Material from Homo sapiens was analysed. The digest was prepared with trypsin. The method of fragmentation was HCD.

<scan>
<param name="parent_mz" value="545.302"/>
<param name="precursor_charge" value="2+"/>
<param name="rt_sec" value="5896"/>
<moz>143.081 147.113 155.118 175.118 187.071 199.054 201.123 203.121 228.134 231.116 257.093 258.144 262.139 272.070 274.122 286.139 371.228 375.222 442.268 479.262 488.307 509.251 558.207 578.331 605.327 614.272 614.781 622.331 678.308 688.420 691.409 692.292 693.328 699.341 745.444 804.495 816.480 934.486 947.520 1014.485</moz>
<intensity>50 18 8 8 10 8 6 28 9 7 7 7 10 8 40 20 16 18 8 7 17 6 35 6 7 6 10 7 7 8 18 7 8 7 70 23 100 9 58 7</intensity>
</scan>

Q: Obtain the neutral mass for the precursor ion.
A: 1088.589 Da [(m/z − 1.00728) × 2].

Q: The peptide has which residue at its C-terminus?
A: Lysine, i.e. K.

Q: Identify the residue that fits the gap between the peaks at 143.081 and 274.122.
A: They sit 131.041 apart, and that matches methionine (M) (residue mass 131.040).

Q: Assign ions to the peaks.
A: b1 at 143.08 | y1 at 147.11 | internal SL at 201.12 | internal GSL at 258.14 | y2 at 262.14 | b2 at 274.12 | internal GSLL at 371.23 | y3 at 375.22 | y4 at 488.31 | y6 at 688.42 | y7 at 745.44 | y8 at 816.48 | y9 at 947.52

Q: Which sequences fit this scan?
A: [Carbamyl]-VMAGSLLLDK
Probability correct: 99%

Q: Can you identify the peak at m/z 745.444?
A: The peak at m/z 745.444 belongs to y7, i.e. the last 7 residues (GSLLLDK), charge 1+.

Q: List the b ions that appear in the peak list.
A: b1 and b2.